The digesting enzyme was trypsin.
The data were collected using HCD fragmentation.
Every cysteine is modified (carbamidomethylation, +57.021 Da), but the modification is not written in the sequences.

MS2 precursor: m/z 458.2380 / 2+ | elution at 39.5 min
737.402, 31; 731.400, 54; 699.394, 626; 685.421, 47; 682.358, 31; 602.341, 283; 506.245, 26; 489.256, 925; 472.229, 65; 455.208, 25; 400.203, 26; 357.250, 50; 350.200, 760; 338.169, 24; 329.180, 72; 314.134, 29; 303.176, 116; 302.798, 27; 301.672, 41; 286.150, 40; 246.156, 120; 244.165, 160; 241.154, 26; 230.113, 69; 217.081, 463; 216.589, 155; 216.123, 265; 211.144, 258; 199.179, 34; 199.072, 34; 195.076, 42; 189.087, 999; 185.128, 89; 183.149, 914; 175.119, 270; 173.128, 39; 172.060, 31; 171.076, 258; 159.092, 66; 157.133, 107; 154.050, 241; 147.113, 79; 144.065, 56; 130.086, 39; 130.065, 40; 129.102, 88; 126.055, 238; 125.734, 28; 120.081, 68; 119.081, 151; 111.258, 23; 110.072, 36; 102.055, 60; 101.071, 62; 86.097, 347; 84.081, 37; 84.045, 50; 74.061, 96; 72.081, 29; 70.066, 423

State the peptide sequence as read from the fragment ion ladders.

The precursor at m/z 458.2380, charge 2+, has a neutral mass of 914.461 Da.

y-ion ladder, read starting at the C-terminus, from H2O plus a proton (19.018):
y1 175.119: +156.101 = R
y2 303.176: +128.057 = Q
y3 489.256: +186.080 = W
y4 602.341: +113.085 = L/I
y5 699.394: +97.053 = P
Last y ion to MH+: 216.07 = maybe D + T, or E + S; order not shown

The b series goes from the N-terminus, and its starting value is a proton (1.007):
b2 217.081: +216.074 = maybe D + T, or E + S; order not shown
b3 314.134: +97.053 = P

These singly charged ions give only part of the sequence: [216.074]PLWQR. Read L as L or I.

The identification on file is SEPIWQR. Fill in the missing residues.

SE weighs 216.075, for the gap of 216.074.
The whole peptide comes to 914.461 Da, against 914.461 measured.

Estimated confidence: 0.99
Identified fragments: y(1) 175.119, y(2) 303.176, y(3) 489.256, y(4) 602.341, y(4)²⁺ 301.672, y(5) 699.394, y(5)²⁺ 350.200, b(2) 217.081, b(3) 314.134, y(2)-NH3 286.150, y(3)-NH3 472.229, b(2)-H2O 199.072, a(2) 189.087, PI-CO internal 183.149, PI internal 211.144, Imm-P 70.066, Imm-E-H2O 84.045, Imm-L/I 86.097, Imm-Q 101.071, Imm-E 102.055, Imm-W 159.092